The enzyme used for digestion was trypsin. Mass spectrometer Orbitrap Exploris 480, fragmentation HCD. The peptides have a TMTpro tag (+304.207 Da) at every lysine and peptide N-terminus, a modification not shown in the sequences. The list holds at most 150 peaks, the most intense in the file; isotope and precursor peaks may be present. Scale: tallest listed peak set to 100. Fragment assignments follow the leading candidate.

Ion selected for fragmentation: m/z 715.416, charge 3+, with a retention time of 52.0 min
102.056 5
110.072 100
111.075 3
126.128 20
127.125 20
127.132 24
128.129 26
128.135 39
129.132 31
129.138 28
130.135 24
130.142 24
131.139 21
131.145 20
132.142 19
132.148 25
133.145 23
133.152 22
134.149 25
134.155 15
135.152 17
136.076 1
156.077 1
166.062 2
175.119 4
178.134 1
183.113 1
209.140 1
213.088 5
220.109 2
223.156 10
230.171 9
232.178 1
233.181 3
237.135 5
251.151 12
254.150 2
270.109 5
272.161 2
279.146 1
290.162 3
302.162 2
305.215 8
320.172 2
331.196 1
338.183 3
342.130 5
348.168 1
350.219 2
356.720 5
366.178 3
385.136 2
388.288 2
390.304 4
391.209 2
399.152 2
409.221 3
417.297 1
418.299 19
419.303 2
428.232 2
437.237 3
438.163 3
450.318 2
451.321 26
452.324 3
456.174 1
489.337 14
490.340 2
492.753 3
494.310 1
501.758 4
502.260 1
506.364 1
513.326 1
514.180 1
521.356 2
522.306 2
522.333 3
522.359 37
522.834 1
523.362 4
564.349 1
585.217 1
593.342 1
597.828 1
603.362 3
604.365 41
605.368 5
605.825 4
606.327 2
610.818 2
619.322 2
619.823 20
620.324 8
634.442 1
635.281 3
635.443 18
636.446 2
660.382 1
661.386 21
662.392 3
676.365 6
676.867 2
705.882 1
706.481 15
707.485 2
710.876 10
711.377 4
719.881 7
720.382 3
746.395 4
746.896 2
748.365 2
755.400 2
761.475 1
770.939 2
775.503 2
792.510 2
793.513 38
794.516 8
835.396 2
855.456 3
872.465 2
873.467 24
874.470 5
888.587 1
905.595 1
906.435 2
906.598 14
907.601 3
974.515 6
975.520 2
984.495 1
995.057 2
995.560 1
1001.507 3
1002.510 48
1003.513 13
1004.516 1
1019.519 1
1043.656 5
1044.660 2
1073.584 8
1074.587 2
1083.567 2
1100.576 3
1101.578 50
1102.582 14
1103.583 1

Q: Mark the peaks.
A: 102.056 = imm. E; 110.072 = imm. H; 111.075 = imm. H 13C; 126.128 = reporter ion; 127.125 = reporter ion; 127.132 = reporter ion; 128.129 = reporter ion; 128.135 = reporter ion; 129.132 = reporter ion; 129.138 = reporter ion; 130.135 = reporter ion; 130.142 = reporter ion; 131.139 = reporter ion; 131.145 = reporter ion; 132.142 = reporter ion; 132.148 = reporter ion; 133.145 = reporter ion; 133.152 = reporter ion; 134.149 = reporter ion; 134.155 = reporter ion; 135.152 = reporter ion; 209.140 = int VH-CO; 213.088 = int PD; 223.156 = int HL-CO; 237.135 = int VH; 251.151 = int HL; 254.150 = int LSA-H2O; 270.109 = int DGP; 272.161 = int LSA; 305.215 = tag ion; 320.172 = int HLS-H2O; 338.183 = int HLS; 342.130 = int PDE; 348.168 = int EVH-H2O; 350.219 = int VHL; 366.178 = int EVH; 385.136 = int DGPD; 390.304 = a1; 399.152 = int GPDE; 409.221 = int HLSA; 418.299 = b1; 419.303 = b1 13C; 451.321 = y1; 452.324 = y1 13C; 489.337 = b2; 490.340 = b2 13C; 513.326 = y7-H2O++; 522.333 = y7++; 522.359 = y2; 522.834 = y7++ 13C; 523.362 = y2 13C; 604.365 = b3; 605.368 = b3 13C; 610.818 = b9-H2O++; 619.823 = b9++; 620.324 = b9++ 13C; 635.443 = y3; 636.446 = y3 13C; 661.386 = b4; 662.392 = b4 13C; 676.365 = b10++; 676.867 = b10++ 13C; 706.481 = y4; 707.485 = y4 13C; 710.876 = b11-H2O++; 711.377 = b11-H2O++ 13C; 719.881 = b11++; 720.382 = b11++ 13C; 746.395 = b12-H2O++; 746.896 = b12-H2O++ 13C; 755.400 = b12++; 770.939 = y12++; 775.503 = y5-H2O; 793.513 = y5; 794.516 = y5 13C; 855.456 = b6-H2O; 873.467 = b6; 874.470 = b6 13C; 888.587 = y6-H2O; 906.598 = y6; 907.601 = y6 13C; 974.515 = a7; 975.520 = a7 13C; 984.495 = b7-H2O; 1002.510 = b7; 1003.513 = b7 13C; 1004.516 = b7 13C2; 1043.656 = y7; 1044.660 = y7 13C; 1073.584 = a8; 1074.587 = a8 13C; 1083.567 = b8-H2O; 1101.578 = b8; 1102.582 = b8 13C; 1103.583 = b8 13C2

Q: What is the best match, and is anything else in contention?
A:
  LADGPDEVHLSAIAK: firm, 99%

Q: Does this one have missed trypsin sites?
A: No missed sites.

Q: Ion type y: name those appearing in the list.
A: y1, y2, y3, y4, y5, y6, y7 and y12.